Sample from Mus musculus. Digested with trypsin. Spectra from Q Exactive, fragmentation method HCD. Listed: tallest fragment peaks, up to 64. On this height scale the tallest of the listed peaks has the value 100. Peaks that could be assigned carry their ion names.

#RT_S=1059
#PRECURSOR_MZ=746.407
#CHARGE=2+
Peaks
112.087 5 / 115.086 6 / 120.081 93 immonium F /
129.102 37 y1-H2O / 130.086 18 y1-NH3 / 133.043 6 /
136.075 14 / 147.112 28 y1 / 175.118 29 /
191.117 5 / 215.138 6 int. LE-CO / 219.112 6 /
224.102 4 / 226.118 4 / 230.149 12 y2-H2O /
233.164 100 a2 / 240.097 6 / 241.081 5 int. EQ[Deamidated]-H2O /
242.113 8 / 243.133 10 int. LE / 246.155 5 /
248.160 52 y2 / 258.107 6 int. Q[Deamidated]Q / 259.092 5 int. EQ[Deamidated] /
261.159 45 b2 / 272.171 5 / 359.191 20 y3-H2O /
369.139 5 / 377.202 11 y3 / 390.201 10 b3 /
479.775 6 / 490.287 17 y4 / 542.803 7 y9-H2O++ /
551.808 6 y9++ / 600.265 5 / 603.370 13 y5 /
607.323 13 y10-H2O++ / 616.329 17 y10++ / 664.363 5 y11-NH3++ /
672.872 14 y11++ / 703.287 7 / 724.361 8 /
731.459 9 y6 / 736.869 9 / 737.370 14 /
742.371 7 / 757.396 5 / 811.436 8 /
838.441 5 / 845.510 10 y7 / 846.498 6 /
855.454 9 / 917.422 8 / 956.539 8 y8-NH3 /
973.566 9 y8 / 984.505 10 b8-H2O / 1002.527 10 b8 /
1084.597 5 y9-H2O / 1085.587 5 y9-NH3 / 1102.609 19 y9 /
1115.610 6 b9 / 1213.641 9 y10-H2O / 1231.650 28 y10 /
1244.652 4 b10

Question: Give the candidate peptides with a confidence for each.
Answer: FLEQ[Deamidated]QNKLLETK [highly likely]

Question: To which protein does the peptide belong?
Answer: Keratin, type II cuticular Hb1 (Krt81, Q9ERE2), residues 126 to 137; the same sequence is also encoded elsewhere (other genes: 5).

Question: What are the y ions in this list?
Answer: y1, y2, y3, y4, y5, y6, y7, y8, y9, y10 and y11.

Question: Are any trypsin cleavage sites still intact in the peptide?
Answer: Missed cleavages: 1; C-terminal to K7.